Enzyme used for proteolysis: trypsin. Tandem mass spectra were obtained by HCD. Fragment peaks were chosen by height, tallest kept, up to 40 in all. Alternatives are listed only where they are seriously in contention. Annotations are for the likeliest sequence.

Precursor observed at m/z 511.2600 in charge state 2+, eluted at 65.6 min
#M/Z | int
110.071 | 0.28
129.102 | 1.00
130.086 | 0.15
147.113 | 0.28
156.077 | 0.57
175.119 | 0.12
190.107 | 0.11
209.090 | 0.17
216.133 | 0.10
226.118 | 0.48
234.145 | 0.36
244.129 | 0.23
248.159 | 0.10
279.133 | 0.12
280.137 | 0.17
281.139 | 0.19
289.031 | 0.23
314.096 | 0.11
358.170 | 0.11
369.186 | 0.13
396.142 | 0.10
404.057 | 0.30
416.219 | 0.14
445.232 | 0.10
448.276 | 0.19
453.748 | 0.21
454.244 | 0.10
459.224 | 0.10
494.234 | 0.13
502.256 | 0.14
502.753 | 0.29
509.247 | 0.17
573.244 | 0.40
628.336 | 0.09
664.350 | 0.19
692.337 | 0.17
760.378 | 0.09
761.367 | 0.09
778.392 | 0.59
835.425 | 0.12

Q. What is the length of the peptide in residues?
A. It contains 9 residues.

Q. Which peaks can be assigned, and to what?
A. 129.102 y1-H2O | 130.086 y1-NH3 | 147.113 y1 | 216.133 a2 | 226.118 b2-H2O | 234.145 y2 | 244.129 b2 | 358.170 b3 | 445.232 y8-NH3++ | 448.276 y4 | 453.748 y8++ | 459.224 b4 | 502.256 precursor-H2O++ | 502.753 precursor-NH3++ | 664.350 y6 | 760.378 y7-H2O | 761.367 y7-NH3 | 778.392 y7

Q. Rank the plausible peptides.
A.
1. DKNTDTLSK [0.90]

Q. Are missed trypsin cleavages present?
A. n = 1; after K2.

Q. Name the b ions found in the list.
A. b2, b3 and b4.

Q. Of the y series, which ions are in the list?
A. y1, y2, y4, y6, y7 and y8.

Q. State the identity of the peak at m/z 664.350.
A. The m/z 664.350 peak is y6, meaning the last 6 residues (TDTLSK), charge 1+.